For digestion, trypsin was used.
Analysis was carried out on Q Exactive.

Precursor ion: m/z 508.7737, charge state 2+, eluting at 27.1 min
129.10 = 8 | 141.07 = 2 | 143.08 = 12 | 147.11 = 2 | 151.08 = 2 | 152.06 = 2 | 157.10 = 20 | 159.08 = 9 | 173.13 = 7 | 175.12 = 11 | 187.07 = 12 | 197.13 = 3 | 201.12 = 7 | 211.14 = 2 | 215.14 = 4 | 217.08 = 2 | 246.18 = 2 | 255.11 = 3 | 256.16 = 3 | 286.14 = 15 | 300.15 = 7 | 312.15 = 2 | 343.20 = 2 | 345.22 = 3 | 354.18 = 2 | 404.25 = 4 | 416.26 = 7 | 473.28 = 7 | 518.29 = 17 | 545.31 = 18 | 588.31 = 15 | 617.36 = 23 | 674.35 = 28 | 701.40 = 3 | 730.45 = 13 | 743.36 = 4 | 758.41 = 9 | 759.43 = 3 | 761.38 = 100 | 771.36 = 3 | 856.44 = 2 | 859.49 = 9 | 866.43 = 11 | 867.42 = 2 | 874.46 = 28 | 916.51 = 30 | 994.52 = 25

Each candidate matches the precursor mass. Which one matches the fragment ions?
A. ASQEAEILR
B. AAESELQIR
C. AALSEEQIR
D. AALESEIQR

C - AALSEEQIR. Matched ions (b and y): 2 for A, 4 for B, 9 for C and 7 for D.

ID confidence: firm, 99%
Labelled peaks: b2 143.08, internal LS-CO 173.13, y1 175.12, internal LS 201.12, internal SE 217.08, b3 256.16, b4 343.20, y3 416.26, y4 545.31, y5 674.35, y6-H2O 743.36, y6 761.38, y7 874.46
Probable second peptide in the scan: VGEIVNGTVK, charge 2, m/z 508.29; its peaks: y1 147.11, y2 246.18, b3 286.14, y4 404.25, y5 518.29, y6 617.36, y7 730.45, y8 859.49, y9 916.51